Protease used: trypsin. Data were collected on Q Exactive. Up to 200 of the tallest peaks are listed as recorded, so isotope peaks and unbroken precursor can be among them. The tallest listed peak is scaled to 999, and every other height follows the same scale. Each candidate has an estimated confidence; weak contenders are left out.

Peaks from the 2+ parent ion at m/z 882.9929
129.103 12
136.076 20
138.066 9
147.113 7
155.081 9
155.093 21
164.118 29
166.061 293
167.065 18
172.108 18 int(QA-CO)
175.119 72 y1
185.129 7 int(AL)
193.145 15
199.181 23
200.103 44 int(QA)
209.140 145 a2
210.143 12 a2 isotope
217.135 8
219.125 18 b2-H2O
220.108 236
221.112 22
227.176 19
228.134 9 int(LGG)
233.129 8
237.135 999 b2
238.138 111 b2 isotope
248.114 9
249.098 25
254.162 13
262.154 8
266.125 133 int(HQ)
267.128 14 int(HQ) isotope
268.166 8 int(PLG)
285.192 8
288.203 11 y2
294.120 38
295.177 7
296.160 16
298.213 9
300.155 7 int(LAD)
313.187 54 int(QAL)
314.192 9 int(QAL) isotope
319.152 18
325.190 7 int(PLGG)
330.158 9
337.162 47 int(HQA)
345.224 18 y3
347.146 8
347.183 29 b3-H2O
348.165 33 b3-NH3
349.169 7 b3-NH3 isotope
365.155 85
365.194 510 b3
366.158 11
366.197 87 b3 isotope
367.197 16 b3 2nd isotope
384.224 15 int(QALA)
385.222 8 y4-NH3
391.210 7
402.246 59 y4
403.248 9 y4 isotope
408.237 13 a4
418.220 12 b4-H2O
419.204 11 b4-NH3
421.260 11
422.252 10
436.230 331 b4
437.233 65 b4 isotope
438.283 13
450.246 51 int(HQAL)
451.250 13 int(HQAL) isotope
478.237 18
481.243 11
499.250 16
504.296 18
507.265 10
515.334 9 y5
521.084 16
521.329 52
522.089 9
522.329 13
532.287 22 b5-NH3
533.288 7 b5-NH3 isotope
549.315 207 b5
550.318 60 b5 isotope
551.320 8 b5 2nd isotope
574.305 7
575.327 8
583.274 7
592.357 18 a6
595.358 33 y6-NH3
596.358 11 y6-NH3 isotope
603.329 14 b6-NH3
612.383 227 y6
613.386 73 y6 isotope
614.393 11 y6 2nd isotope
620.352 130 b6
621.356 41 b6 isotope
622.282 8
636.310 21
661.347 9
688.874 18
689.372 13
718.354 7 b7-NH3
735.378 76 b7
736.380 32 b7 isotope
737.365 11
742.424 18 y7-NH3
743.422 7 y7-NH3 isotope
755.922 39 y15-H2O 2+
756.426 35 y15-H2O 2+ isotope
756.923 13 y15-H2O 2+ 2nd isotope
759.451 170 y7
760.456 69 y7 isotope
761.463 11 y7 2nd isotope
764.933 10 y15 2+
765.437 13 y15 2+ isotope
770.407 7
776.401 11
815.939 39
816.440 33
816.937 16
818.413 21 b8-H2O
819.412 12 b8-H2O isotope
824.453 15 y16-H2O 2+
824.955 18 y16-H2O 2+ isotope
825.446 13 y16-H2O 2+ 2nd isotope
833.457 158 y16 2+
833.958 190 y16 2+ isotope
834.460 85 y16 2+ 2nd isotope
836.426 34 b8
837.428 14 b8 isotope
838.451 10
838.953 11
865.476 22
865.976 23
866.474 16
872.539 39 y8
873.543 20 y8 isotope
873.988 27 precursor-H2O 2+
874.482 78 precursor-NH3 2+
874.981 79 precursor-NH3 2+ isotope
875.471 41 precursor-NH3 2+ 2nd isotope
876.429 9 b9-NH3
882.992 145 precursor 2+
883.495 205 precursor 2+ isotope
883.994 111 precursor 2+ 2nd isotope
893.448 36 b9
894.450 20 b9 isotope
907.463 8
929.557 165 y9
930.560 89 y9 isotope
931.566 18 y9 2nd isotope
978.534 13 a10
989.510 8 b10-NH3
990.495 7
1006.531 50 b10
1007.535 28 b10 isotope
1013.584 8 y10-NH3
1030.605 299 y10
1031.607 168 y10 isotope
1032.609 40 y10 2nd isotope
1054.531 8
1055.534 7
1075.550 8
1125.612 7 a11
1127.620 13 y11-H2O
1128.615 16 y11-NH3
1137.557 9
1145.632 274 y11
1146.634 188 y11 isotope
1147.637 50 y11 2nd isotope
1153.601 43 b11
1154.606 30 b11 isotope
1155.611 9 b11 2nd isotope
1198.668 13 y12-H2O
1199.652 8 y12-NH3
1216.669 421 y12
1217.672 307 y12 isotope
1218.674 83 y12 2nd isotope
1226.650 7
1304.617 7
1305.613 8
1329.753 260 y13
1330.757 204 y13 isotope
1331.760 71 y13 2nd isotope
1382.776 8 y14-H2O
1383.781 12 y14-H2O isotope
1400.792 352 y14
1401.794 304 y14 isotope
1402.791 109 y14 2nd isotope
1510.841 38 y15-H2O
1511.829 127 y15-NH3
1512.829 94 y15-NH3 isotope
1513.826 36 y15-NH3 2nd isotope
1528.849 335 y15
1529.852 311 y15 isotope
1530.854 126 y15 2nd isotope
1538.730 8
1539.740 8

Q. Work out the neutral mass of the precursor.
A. From (m/z − 1.00728) × 2 we get 1763.971 Da.

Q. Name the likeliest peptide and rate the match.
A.
1. VHQALADTGIFPLGGIR	99%